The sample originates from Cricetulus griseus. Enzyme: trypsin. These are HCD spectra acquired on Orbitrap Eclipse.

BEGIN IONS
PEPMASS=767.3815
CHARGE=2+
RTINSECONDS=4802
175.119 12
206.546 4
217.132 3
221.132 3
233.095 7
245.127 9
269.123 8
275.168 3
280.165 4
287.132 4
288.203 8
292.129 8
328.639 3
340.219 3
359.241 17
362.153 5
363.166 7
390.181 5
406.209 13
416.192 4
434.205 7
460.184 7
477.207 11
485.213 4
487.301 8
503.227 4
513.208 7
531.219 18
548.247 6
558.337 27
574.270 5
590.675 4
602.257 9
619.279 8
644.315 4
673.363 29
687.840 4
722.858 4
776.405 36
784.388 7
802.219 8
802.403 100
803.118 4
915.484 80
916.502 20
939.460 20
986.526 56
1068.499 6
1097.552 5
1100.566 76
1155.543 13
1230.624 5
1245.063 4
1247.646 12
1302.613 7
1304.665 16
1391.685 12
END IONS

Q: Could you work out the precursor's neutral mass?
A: It comes to 1532.748 Da, via (m/z − 1.00728) × 2.

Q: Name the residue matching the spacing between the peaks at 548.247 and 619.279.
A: The match is alanine (A): gap 71.032, residue mass 71.037.

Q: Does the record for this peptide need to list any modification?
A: Modifications to report: none.

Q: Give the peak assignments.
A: 175.12: y1 +R | 288.20: y2 +L | 359.24: y3 +A | 487.30: y4 +Q | 558.34: y5 +A | 673.36: y6 +D | 802.40: y7 +E | 915.48: y8 +I | 986.53: y9 +A | 1100.57: y10 +N | 1247.65: y11 +F | 1304.67: y12 +G | 1391.69: y13 +S | 287.13: b4 | 434.21: b5 +F | 548.25: b6 +N | 619.28: b7 +A | 784.39: y7-18 | 1230.62: y11-17 | 644.32: y12-17^2 | 687.84: y13-17^2 | 722.86: y14-18^2 | 269.12: b4-18 | 416.19: b5-18 | 531.22: b6-17 | 602.26: b7-17 | 406.21: a5 | 292.13: int. SGF | 363.17: int. ASGF

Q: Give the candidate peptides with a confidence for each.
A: AASGFNAIEDAQALR
How sure: 99%

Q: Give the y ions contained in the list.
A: y1, y2, y3, y4, y5, y6, y7, y8, y9, y10, y11, y12 and y13.

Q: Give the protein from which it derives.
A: Annexin (Anxa4, A0A8C2LTE8), residues 10 to 24.

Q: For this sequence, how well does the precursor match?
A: Referenced to the computed m/z of 767.3864, the error is -6.4 ppm.